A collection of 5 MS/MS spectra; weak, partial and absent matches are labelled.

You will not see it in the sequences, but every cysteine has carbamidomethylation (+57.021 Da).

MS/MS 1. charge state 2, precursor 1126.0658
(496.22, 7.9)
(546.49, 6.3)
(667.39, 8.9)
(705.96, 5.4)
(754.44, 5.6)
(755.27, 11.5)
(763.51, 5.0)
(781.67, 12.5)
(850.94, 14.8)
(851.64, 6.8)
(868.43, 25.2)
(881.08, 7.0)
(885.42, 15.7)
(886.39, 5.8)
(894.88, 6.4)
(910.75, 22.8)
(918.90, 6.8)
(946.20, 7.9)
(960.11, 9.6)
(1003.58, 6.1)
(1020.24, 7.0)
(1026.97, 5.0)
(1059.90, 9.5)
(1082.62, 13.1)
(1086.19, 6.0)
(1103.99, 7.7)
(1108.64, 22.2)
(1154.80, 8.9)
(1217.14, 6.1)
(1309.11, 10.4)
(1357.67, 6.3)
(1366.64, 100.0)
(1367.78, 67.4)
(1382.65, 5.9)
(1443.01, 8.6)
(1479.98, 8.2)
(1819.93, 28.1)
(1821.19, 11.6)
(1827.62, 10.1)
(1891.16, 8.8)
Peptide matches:
1) NVFAPNEIPDEMINEILMR[Label:13C(6)]: 0.90
Molecular formula: C92[13C]6H157N25O31S2 | Error: +2.2 ppm | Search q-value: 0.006 | Neutral mass: 2250.117 Da
What each peak is: 667.39 = y5, 754.44 = b7-H2O, 755.27 = b7-NH3, 763.51 = y6-H2O, 781.67 = y6, 868.43 = b8-NH3, 885.42 = b8, 886.39 = b8 iso1, 910.75 = y15++, 946.20 = y16++, 1154.80 = y9, 1357.67 = b12, 1366.64 = y11, 1367.78 = y11 iso1, 1479.98 = y12, 1819.93 = y15, 1891.16 = y16

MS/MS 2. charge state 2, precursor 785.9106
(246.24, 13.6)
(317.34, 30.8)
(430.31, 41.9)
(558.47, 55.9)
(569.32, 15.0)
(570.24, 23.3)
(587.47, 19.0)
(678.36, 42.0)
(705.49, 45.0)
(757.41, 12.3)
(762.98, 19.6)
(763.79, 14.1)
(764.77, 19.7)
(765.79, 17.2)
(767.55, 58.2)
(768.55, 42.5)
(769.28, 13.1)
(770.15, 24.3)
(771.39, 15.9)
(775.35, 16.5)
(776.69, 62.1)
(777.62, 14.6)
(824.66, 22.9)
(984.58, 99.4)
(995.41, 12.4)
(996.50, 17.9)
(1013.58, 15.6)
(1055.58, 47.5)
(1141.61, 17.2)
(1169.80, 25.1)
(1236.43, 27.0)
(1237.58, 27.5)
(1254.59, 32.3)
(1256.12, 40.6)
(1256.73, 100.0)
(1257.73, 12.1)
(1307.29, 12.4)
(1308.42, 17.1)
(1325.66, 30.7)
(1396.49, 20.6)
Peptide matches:
1) NTVSNACLFQIAAR[Label:13C(6)]: 0.90
Molecular formula: C60[13C]6H109N21O21S | Error: +2.4 ppm | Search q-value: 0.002 | Neutral mass: 1569.807 Da
What each peak is: 569.32 = b6-H2O, 570.24 = b6-NH3, 587.47 = b6, 678.36 = y12++, 776.69 = parent-H2O++, 824.66 = y7, 984.58 = y8, 1055.58 = y9, 1169.80 = y10, 1256.73 = y11, 1257.73 = y11 iso1

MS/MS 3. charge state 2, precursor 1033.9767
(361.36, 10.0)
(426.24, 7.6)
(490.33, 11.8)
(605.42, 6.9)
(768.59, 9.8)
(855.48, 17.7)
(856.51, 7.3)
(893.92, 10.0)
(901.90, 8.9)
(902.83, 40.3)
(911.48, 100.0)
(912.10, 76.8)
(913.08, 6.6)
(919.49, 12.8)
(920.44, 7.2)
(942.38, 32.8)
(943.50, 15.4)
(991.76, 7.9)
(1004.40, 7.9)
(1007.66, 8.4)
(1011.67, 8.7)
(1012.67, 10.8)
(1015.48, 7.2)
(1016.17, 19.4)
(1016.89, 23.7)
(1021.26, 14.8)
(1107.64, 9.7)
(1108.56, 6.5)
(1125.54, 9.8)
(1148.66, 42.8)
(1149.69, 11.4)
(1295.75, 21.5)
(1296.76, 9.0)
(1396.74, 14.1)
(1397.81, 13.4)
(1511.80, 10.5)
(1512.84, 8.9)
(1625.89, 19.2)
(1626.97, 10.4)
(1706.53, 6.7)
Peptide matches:
1) MNPVNDTFLSSSYDESVR[Label:13C(6)]: 0.90
Molecular formula: C81[13C]6H133N23O33S | Error: +1.5 ppm | Neutral mass: 2065.939 Da
What each peak is: 902.83 = y16-H2O++, 911.48 = y16++, 919.49 = b8, 920.44 = b8 iso1, 1015.48 = b9-NH3, 1148.66 = y10, 1149.69 = y10 iso1, 1295.75 = y11, 1296.76 = y11 iso1, 1396.74 = y12, 1397.81 = y12 iso1, 1511.80 = y13, 1512.84 = y13 iso1, 1625.89 = y14, 1626.97 = y14 iso1

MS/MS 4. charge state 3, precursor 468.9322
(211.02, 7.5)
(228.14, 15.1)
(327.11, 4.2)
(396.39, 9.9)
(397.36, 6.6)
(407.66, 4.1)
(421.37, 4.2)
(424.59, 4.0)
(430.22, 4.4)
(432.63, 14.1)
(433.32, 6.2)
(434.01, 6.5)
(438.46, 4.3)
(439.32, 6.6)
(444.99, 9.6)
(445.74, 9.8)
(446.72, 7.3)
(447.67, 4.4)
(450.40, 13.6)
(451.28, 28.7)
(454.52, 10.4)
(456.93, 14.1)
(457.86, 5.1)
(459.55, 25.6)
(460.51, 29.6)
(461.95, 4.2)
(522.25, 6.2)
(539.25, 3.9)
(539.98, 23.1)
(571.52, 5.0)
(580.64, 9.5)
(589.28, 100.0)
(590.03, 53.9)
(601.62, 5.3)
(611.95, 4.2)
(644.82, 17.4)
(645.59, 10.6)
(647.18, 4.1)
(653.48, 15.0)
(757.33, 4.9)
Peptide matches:
1) VQVTTLSSIHEGK[Label:13C(6)]: 0.30
2) anything else: 0.70
Neutral mass: 1403.775 Da
What each peak is: 211.02 = b2-NH3, 228.14 = b2, 327.11 = b3, 539.98 = y10++, 589.28 = y5, 653.48 = y12++

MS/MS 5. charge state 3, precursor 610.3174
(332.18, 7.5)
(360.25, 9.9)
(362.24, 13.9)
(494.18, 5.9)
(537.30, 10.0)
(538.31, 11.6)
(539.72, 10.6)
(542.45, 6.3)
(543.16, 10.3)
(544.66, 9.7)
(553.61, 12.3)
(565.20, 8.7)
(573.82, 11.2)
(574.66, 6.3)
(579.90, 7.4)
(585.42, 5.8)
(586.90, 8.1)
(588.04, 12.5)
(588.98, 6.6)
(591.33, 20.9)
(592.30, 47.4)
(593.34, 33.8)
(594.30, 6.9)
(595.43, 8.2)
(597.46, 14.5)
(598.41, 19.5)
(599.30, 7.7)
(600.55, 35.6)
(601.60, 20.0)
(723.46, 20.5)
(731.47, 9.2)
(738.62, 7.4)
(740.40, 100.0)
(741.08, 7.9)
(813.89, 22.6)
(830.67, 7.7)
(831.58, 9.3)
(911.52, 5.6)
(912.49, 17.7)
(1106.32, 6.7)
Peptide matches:
1) DSFPIFHVYPSSSLAR[Label:13C(6)]: 0.70
2) anything else: 0.30
Neutral mass: 1827.930 Da
What each peak is: 332.18 = b3-H2O, 362.24 = y7++, 494.18 = y13+++, 553.61 = b9++ or y10-NH3++, 723.46 = y7, 731.47 = y13-H2O++, 740.40 = y13++, 813.89 = y14++, 1106.32 = b9

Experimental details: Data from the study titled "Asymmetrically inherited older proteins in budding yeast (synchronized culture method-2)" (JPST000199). The origin of the sample is Saccharomyces cerevisiae. Enzyme: trypsin. Instrument = LTQ Orbitrap. Fragments were measured at unit resolution, so match them within 0.5 m/z.